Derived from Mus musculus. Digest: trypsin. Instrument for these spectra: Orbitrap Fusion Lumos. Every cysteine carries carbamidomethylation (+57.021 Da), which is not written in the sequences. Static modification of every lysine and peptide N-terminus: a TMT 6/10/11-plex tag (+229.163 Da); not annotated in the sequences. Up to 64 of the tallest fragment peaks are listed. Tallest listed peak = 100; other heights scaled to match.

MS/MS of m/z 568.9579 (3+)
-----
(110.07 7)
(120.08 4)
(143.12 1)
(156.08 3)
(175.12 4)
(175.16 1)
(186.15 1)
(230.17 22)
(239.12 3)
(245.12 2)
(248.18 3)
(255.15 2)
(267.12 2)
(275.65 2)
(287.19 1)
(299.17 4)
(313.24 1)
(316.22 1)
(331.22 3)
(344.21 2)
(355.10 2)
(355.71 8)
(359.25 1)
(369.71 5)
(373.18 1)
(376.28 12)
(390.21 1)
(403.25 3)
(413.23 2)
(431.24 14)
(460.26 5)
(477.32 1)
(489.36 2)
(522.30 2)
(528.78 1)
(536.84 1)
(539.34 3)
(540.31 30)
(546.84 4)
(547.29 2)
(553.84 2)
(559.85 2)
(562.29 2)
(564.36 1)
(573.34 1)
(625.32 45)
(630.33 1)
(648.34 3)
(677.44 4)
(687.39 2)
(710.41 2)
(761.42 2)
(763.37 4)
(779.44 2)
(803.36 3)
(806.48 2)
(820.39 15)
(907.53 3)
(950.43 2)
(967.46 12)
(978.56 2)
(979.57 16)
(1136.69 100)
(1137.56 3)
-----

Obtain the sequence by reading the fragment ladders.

Precursor neutral mass is 1703.852 Da (m/z 568.9579, charge state 3+).

Take water plus a proton (19.018) as the start and read the y series from the C-terminus:
y1 175.12: +156.10 = R
y3 390.21: +215.09 = a gap that could be N + T, or Q + S
y5 562.29: +172.08 = a gap that could be A + T
y7 763.37: +201.08 = a gap that could be N + S
y8 820.39: +57.02 = G
y9 967.46: +147.07 = F
y11 1137.56: +170.10 = a gap that could be A + V, or G + L/I
Going from the last y ion to the whole peptide (MH+): 567.30 = residues not identified by this step

Reading the b ions from the N-terminus, with a proton (1.007) as the start:
b1 287.19: +286.18 = G with the terminal +229.16
b2 344.21: +57.02 = G
b3 431.24: +87.03 = S
b5 625.32: +194.08 = a gap that could be G + H

The complement of y 1137.56 lies 137.07 from b 431.24: H
The complement of y 1137.56 lies 57.01 from b 625.32: G
The complement of y 967.46 lies 113.09 from b 625.32: L/I

Reading, N- to C-terminus: GGSHGLFG<201.08><172.08><215.09>R (unresolved stretches are given as masses). Leu and Ile weigh the same, so both are written L.

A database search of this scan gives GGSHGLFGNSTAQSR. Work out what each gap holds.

- NS: calculated 201.075, observed 201.08
- TA: calculated 172.085, observed 172.08
- QS: calculated 215.091, observed 215.09
The whole peptide comes to 1703.854 Da, against 1703.852 measured.

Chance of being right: 99%
Explained peaks:
imm H 110.07
imm F 120.08
y1 175.12
intact tag 230.17
y2-NH3 245.12
b4-H2O++ 275.65
b1 287.19
a2 316.22
b2 344.21
b6++ 369.71
y3-NH3 373.18
y3 390.21
a3 403.25
b3-H2O 413.23
b3 431.24
b9++ 528.78
y5 562.29
b5 625.32
y7 763.37
y8-NH3 803.36
y8 820.39
y9-NH3 950.43
y9 967.46
y11 1137.56